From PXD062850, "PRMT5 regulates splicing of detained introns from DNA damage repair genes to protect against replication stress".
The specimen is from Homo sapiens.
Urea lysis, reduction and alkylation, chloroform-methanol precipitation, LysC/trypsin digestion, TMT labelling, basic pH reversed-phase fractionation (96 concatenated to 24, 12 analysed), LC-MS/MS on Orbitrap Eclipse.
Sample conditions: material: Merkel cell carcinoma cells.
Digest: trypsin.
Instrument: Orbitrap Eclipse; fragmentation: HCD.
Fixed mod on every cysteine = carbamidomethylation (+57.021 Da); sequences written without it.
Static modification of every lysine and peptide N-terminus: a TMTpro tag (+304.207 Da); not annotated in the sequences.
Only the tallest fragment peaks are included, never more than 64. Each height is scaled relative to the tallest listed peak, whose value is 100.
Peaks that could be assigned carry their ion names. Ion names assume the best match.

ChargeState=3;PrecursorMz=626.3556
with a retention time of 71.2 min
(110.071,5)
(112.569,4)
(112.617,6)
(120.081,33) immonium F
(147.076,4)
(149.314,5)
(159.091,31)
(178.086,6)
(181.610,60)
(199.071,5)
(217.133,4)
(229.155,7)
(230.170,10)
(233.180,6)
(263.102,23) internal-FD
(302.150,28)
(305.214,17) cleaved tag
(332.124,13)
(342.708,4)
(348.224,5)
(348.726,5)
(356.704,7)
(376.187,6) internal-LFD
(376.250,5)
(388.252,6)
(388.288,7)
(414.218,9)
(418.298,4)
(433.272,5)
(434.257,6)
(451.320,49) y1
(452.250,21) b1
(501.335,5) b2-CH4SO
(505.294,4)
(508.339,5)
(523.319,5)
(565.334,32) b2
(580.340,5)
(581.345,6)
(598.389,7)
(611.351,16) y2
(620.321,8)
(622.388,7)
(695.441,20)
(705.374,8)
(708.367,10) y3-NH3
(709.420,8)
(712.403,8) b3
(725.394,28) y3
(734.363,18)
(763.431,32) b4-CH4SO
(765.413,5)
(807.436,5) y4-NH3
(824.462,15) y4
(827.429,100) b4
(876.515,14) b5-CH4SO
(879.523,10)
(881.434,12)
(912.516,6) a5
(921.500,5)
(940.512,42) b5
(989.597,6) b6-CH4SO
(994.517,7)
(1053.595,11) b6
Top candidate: M[+15.9949]LFDLLVNCK
Probability: 99%
Next best: nothing close
Mods: oxidation on M1
Formula: C72[13C]14H143N15[15N]4O22S2
Calculated mass: 1876.0448 Da
Precursor error: +0.1 ppm
Share of listed intensity explained: 55%
Backbone bonds with an ion: 9 of 9
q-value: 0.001
From protein: HEAT repeat-containing protein 1 (HEATR1, Q9H583)
Residues: 1130-1139
Protein's organism: Homo sapiens